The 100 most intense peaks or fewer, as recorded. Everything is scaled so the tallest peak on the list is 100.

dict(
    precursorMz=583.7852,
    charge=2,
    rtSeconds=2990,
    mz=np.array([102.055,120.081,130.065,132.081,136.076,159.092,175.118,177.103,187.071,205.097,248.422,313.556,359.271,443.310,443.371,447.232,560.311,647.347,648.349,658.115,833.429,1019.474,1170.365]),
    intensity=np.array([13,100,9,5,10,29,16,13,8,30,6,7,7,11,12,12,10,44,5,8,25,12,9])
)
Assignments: 175.12 is y1 +R | 447.23 is y4 +NTG | 560.31 is y5 +L | 647.35 is y6 +S | 833.43 is y7 +W | 1019.47 is y9 +GE | 205.10 is b2 +FG | 177.10 is a2 | 187.07 is int(GE) | 102.06 is immonium E | 120.08 is immonium F | 159.09 is immonium W | 648.35 is y6 isotope
Peptide call: FGEWSLNTGR (prob. 0.99)
PTMs: none
Calculated monoisotopic mass: 1165.5516 Da
Precursor error: +3.6 ppm
Bonds covered: 7 of 9
Protein: AMP-dependent synthetase/ligase domain-containing protein (HMPREF9195_01457, A0AA87NRE3)
Location: 267-276
Observed mass: 1165.556 Da

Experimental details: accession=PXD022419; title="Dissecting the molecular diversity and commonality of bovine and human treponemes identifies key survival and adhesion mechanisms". Recorded for this sample: material: cell pellet. Peptides were produced with trypsin as the protease. The spectra were recorded on Q Exactive.